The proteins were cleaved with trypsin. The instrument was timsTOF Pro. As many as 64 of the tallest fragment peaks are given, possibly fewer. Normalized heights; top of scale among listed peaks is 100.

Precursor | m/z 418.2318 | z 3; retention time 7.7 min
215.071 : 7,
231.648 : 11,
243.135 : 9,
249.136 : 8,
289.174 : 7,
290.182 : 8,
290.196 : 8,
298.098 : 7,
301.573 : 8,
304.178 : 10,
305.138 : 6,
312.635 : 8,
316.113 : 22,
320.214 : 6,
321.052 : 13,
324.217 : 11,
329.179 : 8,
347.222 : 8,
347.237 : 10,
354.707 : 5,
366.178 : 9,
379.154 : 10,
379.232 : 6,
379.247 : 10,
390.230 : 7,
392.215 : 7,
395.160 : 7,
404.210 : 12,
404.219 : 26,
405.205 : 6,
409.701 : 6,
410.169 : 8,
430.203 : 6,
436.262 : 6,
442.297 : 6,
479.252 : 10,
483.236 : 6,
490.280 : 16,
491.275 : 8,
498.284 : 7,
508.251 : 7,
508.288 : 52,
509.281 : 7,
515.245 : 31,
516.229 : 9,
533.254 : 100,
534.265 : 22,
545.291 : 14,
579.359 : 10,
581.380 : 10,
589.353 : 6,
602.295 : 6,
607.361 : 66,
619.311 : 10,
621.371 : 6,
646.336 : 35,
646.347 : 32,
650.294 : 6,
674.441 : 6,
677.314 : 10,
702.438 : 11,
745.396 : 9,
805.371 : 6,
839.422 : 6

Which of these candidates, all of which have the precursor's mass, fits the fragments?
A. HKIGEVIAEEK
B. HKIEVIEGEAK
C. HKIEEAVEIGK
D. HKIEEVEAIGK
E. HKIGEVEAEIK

Choice B (HKIEVIEGEAK). Counting the matched b and y ions gives 3 for A, 8 for B, 4 for C, 3 for D and 2 for E.

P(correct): 99%
Labelled peaks: int(IE) 243.14, b2-NH3+ 249.14, b5++ 304.18, int(EGE) 316.11, y3-H2O+ 329.18, b3+ 379.25, y4+ 404.21, b4-H2O+ 490.28, b4+ 508.29, b9-H2O++ 509.28, y5-H2O+ 515.25, y5-NH3+ 516.23, y5+ 533.25, b10-NH3++ 545.29, a5+ 579.36, b5-H2O+ 589.35, b5+ 607.36, y6+ 646.34, b6-H2O+ 702.44, y7+ 745.40